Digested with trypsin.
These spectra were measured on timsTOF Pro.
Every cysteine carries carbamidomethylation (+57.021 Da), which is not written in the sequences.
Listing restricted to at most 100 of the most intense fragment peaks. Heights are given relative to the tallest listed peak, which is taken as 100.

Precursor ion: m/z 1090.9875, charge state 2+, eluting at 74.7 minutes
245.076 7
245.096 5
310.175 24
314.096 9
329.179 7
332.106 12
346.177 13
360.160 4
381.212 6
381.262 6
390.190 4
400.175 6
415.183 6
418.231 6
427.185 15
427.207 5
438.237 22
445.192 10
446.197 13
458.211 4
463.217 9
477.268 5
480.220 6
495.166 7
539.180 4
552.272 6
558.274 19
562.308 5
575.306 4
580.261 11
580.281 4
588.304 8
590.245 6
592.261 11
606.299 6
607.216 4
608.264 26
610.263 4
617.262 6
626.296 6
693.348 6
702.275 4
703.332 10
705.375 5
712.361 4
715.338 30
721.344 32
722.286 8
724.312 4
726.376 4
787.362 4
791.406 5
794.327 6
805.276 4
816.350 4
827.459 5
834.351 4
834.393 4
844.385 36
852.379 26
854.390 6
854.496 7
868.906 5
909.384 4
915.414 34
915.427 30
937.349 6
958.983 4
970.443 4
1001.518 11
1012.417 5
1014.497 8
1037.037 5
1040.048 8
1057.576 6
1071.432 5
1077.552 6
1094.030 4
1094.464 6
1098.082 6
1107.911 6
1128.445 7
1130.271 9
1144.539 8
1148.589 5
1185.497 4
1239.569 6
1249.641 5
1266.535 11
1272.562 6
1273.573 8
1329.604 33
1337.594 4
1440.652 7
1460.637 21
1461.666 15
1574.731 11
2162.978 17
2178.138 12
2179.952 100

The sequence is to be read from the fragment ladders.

The neutral mass calculated from the precursor m/z 1090.9875 and charge 2+ is 2179.960 Da.

y ions, from the C-terminus, starting at water plus a proton (19.018):
y2 310.175: +291.157 = maybe K + Y; order not shown
y3 381.212: +71.037 = A
y4 438.237: +57.025 = G
y5 552.272: +114.035 = N
y6 715.338: +163.066 = Y
y7 844.385: +129.047 = E
y8 915.427: +71.042 = A
y9 1014.497: +99.070 = V
y ion 1329.604: +315.107 = maybe E + W; order not shown
y ion 1460.637: +131.033 = M
From the last y ion to the intact peptide (MH+): 720.33 = an unread stretch

The b-ion series, read from the N-terminus, with a start of 1.007 (one proton):
b2 245.076: +244.069 = maybe D + E, or M(+15.99) + P; order not shown
b3 332.106: +87.030 = S
b4 445.192: +113.086 = L/I
b5 608.264: +163.072 = Y
b6 721.344: +113.080 = L/I
b7 852.379: +131.035 = M
b8 909.384: +57.005 = G
b ion 1266.535: +357.151 = an unread stretch

Between the cleavages of b 909.384 and y 1014.497, by the precursor mass: 258.09 = possibly E + E

Sequence with mass gaps: <244.069>SLYLMG<258.09>VAEYNGA<291.157>. Mass does not tell L from I, so L stands for either.

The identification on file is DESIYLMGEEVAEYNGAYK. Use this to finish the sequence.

244.069: DE, 244.070 by calculation
258.09: EE, 258.085 by calculation
291.157: YK, 291.158 by calculation
The whole peptide comes to 2179.962 Da, against 2179.960 measured.

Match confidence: firm
Matched peaks: [(245.076, "b2"), (310.175, "y2"), (314.096, "b3-18"), (332.106, "b3"), (381.212, "y3"), (415.183, "int. GEEV"), (427.185, "b4-18"), (438.237, "y4"), (445.192, "b4"), (463.217, "int. VAEY"), (477.268, "int. SIYL"), (552.272, "y5"), (580.261, "a5"), (590.245, "b5-18"), (608.264, "b5"), (693.348, "a6"), (703.332, "b6-18"), (715.338, "y6"), (721.344, "b6"), (787.362, "y14^2"), (844.385, "y7"), (852.379, "b7"), (868.906, "y15^2"), (909.384, "b8"), (915.427, "y8"), (1014.497, "y9"), (1266.535, "b11"), (1272.562, "y11"), (1273.573, "y11 iso1"), (1329.604, "y12"), (1337.594, "b12"), (1460.637, "y13")]